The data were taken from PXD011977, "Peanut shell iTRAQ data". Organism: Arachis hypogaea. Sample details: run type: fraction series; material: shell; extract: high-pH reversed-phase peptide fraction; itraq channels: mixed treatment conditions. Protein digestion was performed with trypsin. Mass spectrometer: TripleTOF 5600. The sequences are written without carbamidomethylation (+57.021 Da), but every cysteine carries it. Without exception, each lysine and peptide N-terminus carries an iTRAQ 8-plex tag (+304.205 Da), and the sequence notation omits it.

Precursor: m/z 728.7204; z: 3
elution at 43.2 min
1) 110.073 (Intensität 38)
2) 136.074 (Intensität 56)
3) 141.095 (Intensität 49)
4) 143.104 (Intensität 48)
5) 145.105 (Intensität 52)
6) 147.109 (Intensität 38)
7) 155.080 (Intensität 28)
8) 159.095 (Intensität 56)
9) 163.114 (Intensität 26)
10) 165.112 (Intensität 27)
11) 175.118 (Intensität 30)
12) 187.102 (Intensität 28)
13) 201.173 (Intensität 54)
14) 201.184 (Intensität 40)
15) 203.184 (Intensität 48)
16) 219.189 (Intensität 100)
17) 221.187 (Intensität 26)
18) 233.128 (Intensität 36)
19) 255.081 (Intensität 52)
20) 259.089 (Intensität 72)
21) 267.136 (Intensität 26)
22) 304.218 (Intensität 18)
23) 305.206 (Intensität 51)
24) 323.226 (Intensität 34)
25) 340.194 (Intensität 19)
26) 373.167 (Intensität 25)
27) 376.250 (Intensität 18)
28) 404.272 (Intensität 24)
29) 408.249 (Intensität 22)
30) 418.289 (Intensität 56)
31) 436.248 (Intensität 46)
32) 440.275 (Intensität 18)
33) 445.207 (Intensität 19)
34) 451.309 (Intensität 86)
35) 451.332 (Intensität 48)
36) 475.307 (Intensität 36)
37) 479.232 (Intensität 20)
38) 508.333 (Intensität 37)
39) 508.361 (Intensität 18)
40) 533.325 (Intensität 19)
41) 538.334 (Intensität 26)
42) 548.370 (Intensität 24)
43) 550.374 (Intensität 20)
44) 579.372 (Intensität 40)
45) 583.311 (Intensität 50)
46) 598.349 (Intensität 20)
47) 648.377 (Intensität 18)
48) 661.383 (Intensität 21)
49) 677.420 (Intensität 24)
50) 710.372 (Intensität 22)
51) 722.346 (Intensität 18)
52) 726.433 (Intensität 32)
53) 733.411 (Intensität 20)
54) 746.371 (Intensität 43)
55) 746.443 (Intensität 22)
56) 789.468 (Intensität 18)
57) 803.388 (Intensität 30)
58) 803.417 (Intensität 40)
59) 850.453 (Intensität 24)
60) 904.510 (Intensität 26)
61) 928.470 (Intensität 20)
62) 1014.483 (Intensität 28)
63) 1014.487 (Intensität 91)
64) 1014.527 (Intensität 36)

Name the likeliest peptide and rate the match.
MFYGPGGPYALFAGK
Confidence in the match: 0.99

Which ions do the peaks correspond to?
1014.487  b7
451.309  y1
136.074  immonium Y
305.206  whole tag
583.311  b2
436.248  b1
746.371  b3
579.372  y3
508.333  y2
726.433  y4
803.388  b4
408.249  a1

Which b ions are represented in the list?
b1, b2, b3, b4 and b7.